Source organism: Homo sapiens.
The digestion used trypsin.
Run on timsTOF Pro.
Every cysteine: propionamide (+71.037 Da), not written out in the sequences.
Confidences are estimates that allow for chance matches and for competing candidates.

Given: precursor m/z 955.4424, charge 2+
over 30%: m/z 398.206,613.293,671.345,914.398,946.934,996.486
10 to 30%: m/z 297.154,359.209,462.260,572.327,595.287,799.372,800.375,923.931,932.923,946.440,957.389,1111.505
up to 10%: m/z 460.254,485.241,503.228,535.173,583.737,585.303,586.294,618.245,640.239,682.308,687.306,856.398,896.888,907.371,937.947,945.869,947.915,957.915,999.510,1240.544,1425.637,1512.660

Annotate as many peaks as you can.
297.154	internal PAQ
359.209	y3
398.206	b4
460.254	y4
485.241	b5
595.287	b7-H2O
613.293	b7
671.345	y6
799.372	b8
856.398	y16^2
914.398	b9
946.440	prec-H2O^2
946.934	prec-NH3^2
996.486	y9
1111.505	y10
1425.637	y13
1512.660	y14

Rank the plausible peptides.
TPAQSGAWDPNNPNTPSR
Confidence: 99%